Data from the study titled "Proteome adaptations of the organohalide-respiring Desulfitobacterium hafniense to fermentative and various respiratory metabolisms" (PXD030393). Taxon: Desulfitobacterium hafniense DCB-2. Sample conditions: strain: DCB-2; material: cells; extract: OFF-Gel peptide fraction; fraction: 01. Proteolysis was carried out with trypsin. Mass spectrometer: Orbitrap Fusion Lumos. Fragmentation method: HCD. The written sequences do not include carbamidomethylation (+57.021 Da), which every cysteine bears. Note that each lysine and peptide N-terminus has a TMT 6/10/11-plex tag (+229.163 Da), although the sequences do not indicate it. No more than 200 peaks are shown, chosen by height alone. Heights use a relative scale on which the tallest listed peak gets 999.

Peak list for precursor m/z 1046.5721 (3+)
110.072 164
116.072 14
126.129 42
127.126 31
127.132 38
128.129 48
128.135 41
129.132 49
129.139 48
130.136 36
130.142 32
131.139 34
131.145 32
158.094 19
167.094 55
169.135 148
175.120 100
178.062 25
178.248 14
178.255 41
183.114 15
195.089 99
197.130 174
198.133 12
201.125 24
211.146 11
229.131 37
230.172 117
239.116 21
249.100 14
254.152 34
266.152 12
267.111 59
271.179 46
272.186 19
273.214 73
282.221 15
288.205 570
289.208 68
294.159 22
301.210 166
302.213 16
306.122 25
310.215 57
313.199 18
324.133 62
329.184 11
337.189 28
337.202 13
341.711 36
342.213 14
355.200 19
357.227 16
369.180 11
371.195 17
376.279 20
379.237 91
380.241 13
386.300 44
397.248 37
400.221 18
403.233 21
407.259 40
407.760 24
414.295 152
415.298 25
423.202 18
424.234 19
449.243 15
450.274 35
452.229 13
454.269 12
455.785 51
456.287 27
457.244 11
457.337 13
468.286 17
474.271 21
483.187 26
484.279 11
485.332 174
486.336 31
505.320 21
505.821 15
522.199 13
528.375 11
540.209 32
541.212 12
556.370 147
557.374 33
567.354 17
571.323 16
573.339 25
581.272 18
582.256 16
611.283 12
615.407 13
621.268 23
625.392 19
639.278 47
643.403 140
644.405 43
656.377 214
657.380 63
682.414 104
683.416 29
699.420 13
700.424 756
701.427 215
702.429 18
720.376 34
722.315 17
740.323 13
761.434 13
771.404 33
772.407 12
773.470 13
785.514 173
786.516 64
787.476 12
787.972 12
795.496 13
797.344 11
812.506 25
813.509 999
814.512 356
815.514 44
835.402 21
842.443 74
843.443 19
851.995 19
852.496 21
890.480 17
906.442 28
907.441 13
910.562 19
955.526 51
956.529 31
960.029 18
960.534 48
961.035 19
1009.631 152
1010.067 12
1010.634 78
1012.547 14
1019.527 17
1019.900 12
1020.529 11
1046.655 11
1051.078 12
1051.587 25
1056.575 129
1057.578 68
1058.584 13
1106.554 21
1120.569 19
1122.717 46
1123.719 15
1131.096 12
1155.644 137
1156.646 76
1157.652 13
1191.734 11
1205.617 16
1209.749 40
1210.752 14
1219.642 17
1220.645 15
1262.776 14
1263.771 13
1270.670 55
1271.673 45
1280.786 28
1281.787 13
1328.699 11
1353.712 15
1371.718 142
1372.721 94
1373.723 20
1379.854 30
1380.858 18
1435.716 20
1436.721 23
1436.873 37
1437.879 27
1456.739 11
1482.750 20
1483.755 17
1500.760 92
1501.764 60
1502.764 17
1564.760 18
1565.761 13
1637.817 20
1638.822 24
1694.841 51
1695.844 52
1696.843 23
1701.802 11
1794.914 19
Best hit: AIAASGIPVISAVGHETDVTIADM[+15.9949]VADLR
ID confidence: high, 99%
Alternative assignments: -
Calculated monoisotopic mass: 3136.6641 Da; Species: Desulfitobacterium hafniense; Observed mass: 3136.694 Da; Order taken from the database: T17-D18
Peak identities:
110.07: immonium H
126.13: tag reporter
127.13: tag reporter
127.13: tag reporter
128.13: tag reporter
128.14: tag reporter
129.13: tag reporter
129.14: tag reporter
130.14: tag reporter
130.14: tag reporter
131.14: tag reporter
131.15: tag reporter
158.09: y1-NH3+
167.09: internal GH-CO
169.14: internal PV-CO
175.12: y1+
183.11: internal IS-H2O
195.09: internal GH
197.13: internal PV
198.13: internal PV M+1
201.13: internal IS
211.15: internal IP
230.17: cleaved tag
239.12: internal HE-CO
249.10: internal HE-H2O
267.11: internal HE
271.18: y2-NH3+
273.21: a1+
288.21: y2+
289.21: y2+ M+1
294.16: internal VGH
301.21: b1+
302.21: b1+ M+1
306.12: internal GHE-H2O
310.22: internal IPV
324.13: internal GHE
329.18: internal ASGI
355.20: internal SGIP
386.30: a2+
397.25: internal PVIS
403.23: y3+
414.30: b2+
415.30: b2+ M+1
423.20: internal VGHE
457.24: y4-NH3+
457.34: a3+
468.29: internal PVISA
474.27: y4+
483.19: internal HETD
485.33: b3+
486.34: b3+ M+1
528.38: a4+
556.37: b4+
557.37: b4+ M+1
567.35: internal PVISAV
573.34: y5+
615.41: a5+
625.39: b5-H2O+
643.40: b5+
644.41: b5+ M+1
656.38: y6-CH4SO+
657.38: y6-CH4SO+ M+1
682.41: b6-H2O+
683.42: b6-H2O+ M+1
700.42: b6+
701.43: b6+ M+1
702.43: b6+ M+2
720.38: y6+
771.40: y7-CH4SO+
772.41: y7-CH4SO+ M+1
785.51: a7+
786.52: a7+ M+1
787.48: b15++
787.97: b15++ M+1
795.50: b7-H2O+
813.51: b7+
814.51: b7+ M+1
815.51: b7+ M+2
835.40: y7+
842.44: y8-CH4SO+
843.44: y8-CH4SO+ M+1
852.00: b16++
852.50: b16++ M+1
906.44: y8+
907.44: y8+ M+1
910.56: b8+
955.53: y9-CH4SO+
956.53: y9-CH4SO+ M+1
960.03: b18++
1009.63: b9+
1010.63: b9+ M+1
1019.53: y9+
1020.53: y9+ M+1
1051.08: b20-H2O++
1051.59: b20-H2O++ M+1
1056.58: y10-CH4SO+
1057.58: y10-CH4SO+ M+1
1058.58: y10-CH4SO+ M+2
1120.57: y10+
1122.72: b10+
1123.72: b10+ M+1
1155.64: y11-CH4SO+
1156.65: y11-CH4SO+ M+1
1157.65: y11-CH4SO+ M+2
1191.73: b11-H2O+
1209.75: b11+
1210.75: b11+ M+1
1219.64: y11+
1220.65: y11+ M+1
1262.78: b12-H2O+
1263.77: b12-H2O+ M+1
1270.67: y12-CH4SO+
1271.67: y12-CH4SO+ M+1
1280.79: b12+
1281.79: b12+ M+1
1353.71: y27-H2O++
1371.72: y13-CH4SO+
1372.72: y13-CH4SO+ M+1
1373.72: y13-CH4SO+ M+2
1379.85: b13+
1380.86: b13+ M+1
1435.72: y13+
1436.72: y13+ M+1
1436.87: b14+
1437.88: b14+ M+1
1500.76: y14-CH4SO+
1501.76: y14-CH4SO+ M+1
1502.76: y14-CH4SO+ M+2
1564.76: y14+
1565.76: y14+ M+1
1637.82: y15-CH4SO+
1638.82: y15-CH4SO+ M+1
1694.84: y16-CH4SO+
1695.84: y16-CH4SO+ M+1
1696.84: y16-CH4SO+ M+2